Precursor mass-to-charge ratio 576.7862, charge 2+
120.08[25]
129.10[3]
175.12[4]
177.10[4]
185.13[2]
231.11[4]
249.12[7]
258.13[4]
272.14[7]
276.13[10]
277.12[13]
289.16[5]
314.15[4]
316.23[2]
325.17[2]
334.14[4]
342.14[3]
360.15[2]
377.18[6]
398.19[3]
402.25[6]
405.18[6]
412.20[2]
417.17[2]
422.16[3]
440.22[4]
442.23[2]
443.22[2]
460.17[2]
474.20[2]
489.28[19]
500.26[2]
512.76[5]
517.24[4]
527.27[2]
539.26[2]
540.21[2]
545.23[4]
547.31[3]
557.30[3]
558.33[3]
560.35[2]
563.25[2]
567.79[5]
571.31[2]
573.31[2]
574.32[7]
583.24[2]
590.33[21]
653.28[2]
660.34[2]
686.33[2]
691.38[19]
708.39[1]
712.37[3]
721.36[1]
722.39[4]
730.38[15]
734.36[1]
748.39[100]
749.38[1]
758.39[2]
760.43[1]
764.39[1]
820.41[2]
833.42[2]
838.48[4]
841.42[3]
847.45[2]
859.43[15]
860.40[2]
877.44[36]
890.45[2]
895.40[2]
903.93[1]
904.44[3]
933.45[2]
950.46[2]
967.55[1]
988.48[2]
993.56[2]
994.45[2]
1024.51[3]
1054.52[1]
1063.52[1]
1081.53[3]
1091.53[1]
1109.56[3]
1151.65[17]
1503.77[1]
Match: AGFEGTTSINR (confidence 0.99)
Modifications: none
Elemental formula: C48H77N15O18
Monoisotopic mass: 1151.5571 Da
Mass error: +0.6 ppm
Intensity explained: 65%
Backbone bonds with an ion: 9 of 10
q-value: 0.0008
Stretches of unproven order: N10-R11
What each peak is: y2 = 289.16 | y3 = 402.25 | y4 = 489.28 | y5 = 590.33 | y6 = 691.38 | y7 = 748.39 | y8 = 877.44 | y9 = 1024.51 | y9++ = 512.76 | y10 = 1081.53 | b3 = 276.13 | b4 = 405.18 | b6 = 563.25 | y2-NH3 = 272.14 | y5-NH3 = 573.31 | y7-H2O = 730.38 | y8-H2O = 859.43 | y10-H2O = 1063.52 | b3-H2O = 258.13 | a4 = 377.18 | parent-H2O++ = 567.79 | internal-FE-CO = 249.12 | internal-FE = 277.12 | immonium F = 120.08

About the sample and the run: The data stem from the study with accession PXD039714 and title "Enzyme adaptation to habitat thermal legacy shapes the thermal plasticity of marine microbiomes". Sample conditions: organism: marine sediment microbial community; material: marine sediment proteome. For digestion, trypsin was used. Instrument = TripleTOF 5600.